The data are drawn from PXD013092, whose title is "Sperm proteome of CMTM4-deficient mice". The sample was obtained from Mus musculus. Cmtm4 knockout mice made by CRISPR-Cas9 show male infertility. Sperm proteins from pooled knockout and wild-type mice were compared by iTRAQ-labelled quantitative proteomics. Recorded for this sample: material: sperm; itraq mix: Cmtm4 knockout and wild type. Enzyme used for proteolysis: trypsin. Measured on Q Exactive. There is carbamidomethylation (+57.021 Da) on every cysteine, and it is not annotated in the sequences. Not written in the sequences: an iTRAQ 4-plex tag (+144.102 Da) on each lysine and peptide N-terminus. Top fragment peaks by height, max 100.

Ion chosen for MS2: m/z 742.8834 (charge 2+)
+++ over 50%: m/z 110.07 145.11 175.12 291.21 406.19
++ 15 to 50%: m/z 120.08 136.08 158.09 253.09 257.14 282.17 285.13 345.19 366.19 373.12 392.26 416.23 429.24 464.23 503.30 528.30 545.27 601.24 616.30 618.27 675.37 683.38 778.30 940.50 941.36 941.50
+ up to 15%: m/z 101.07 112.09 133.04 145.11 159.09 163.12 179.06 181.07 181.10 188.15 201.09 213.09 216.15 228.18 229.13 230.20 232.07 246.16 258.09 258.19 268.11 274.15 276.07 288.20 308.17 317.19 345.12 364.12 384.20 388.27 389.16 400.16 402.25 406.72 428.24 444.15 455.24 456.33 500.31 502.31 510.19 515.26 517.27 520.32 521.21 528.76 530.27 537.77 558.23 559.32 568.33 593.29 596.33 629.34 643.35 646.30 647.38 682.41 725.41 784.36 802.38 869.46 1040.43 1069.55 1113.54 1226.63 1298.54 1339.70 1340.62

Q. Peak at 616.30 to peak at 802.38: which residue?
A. The gap amounts to 186.08; the matching residue is tryptophan (W) at residue mass 186.08.

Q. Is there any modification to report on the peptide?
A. No reportable modification.

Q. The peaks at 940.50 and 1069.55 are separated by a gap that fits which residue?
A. The spacing comes out at 129.05. That corresponds to glutamate (E), residue mass 129.04.

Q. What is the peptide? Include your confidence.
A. AEAEAWYQTK, 99%

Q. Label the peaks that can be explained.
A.
- 291.21: y1
- 392.26: y2
- 520.32: y3
- 683.38: y4
- 869.46: y5
- 940.50: y6
- 1069.55: y7
- 216.15: b1
- 345.19: b2
- 416.23: b3
- 545.27: b4
- 616.30: b5
- 802.38: b6
- 502.31: y3-H2O
- 503.30: y3-NH3
- 188.15: a1
- 317.19: a2
- 517.27: a4
- 101.07: immonium Q
- 136.08: immonium Y
- 159.09: immonium W
- 145.11: tag ion
- 941.50: y6 M+1